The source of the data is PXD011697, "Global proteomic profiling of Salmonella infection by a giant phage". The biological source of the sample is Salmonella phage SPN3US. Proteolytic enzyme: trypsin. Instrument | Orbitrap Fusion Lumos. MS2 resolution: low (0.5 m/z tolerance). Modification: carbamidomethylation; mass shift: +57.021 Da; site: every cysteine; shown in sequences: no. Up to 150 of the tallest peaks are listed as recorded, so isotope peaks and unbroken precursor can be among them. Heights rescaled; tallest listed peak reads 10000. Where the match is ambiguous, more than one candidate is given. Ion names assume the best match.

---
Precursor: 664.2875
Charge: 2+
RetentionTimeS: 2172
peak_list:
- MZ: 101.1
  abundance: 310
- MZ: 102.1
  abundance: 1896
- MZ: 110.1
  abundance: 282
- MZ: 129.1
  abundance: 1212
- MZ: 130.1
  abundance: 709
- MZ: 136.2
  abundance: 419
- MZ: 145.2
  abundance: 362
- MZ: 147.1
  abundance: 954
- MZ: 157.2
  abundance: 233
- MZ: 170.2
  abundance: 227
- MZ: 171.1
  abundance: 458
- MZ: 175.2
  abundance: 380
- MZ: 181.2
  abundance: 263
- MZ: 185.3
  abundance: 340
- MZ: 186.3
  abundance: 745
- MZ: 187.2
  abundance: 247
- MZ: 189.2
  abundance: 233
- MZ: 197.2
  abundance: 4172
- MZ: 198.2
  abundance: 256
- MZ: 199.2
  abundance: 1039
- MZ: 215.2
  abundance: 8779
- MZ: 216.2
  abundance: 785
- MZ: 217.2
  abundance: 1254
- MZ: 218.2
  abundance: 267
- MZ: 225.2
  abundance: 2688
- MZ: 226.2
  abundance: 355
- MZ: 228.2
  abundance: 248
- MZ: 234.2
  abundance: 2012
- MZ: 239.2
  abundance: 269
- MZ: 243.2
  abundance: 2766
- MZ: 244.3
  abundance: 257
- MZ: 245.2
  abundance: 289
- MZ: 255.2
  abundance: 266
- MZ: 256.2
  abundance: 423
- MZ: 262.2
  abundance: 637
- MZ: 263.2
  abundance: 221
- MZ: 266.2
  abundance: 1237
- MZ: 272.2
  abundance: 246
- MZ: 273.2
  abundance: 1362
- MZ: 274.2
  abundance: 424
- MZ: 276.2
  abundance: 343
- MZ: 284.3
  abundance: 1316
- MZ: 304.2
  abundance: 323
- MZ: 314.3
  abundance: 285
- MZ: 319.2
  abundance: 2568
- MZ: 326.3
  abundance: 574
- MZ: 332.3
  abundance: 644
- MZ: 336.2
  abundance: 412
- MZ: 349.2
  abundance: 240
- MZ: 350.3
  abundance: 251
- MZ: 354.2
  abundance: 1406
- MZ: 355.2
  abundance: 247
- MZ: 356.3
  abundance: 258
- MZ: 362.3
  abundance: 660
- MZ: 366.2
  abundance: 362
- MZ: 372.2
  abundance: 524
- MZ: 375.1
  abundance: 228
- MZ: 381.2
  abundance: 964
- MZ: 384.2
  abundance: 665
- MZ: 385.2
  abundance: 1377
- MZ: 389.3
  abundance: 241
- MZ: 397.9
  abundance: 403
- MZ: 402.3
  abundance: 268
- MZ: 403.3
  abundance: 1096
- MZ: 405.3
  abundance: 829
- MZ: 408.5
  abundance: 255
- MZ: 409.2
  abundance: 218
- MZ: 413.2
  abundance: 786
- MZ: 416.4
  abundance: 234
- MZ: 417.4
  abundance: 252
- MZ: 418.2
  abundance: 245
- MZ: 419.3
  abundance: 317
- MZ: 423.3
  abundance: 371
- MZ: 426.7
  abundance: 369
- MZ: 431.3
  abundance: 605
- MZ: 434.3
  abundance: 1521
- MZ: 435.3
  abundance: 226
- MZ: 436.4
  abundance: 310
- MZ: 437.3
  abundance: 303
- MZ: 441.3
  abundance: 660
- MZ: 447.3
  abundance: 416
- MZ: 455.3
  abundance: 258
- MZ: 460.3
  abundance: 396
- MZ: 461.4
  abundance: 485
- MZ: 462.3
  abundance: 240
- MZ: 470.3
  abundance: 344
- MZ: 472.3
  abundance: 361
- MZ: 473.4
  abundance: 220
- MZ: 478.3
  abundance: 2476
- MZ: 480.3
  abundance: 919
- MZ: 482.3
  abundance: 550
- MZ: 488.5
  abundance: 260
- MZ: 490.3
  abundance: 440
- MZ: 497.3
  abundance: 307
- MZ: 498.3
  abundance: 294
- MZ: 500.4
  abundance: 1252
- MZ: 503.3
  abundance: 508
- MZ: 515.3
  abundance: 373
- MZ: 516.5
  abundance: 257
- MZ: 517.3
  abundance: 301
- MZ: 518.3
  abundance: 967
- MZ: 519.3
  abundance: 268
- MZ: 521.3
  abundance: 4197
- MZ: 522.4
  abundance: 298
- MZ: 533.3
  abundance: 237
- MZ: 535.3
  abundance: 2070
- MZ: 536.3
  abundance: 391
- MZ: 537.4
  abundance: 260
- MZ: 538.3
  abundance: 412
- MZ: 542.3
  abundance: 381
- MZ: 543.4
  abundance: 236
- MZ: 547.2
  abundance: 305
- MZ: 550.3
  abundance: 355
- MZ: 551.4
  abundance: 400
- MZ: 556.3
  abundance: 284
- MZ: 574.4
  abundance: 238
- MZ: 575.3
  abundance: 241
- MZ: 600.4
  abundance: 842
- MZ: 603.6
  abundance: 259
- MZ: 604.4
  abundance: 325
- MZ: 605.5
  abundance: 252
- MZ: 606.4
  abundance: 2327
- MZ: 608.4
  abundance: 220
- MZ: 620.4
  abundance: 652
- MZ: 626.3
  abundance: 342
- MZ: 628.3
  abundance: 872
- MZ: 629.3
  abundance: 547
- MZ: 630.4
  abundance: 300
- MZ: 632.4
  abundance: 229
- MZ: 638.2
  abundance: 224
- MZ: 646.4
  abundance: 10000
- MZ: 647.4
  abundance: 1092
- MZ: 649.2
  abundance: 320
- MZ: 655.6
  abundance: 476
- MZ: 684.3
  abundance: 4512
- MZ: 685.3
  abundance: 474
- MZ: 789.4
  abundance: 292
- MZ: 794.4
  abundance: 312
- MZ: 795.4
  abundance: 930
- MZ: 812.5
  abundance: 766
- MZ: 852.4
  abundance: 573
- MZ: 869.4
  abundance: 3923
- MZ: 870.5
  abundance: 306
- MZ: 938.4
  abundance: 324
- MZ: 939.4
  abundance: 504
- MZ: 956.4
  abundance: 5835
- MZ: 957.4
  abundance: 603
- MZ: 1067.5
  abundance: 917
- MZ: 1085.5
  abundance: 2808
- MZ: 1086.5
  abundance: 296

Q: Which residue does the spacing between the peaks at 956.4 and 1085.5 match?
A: The gap equals 129.1 and corresponds to glutamate (E), which has a residue mass of 129.0.

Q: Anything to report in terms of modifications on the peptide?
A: No modifications to list.

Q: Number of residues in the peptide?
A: Peptide length = 12 residues.

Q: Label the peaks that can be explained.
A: 147.1: y1+, 262.2: y2+, 319.2: y3+, 434.3: y4+, 521.3: y5+, 684.3: y6+, 812.5: y7+, 869.4: y8+, 956.4: y9+, 1085.5: y10+, 243.2: b2+, 372.2: b3+, 129.1: y1-H2O+, 245.2: y2-NH3+, 503.3: y5-H2O+, 794.4: y7-H2O+, 795.4: y7-NH3+, 852.4: y8-NH3+, 938.4: y9-H2O+, 939.4: y9-NH3+, 1067.5: y10-H2O+, 225.2: b2-H2O+, 354.2: b3-H2O+, 441.3: b4-H2O+, 626.3: b6-H2O+, 789.4: b7-H2O+, 102.1: a1+, 215.2: a2+, 136.2: imm. Y, 355.2: b3-H2O+ isotope, 522.4: y5+ isotope, 685.3: y6+ isotope, 870.5: y8+ isotope, 957.4: y9+ isotope, 1086.5: y10+ isotope

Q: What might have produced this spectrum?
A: ELESGQYSDGDK
Conf.: very strong, 99%

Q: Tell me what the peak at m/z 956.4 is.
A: m/z 956.4, ion y9+, the last 9 residues (SGQYSDGDK), charge 1+.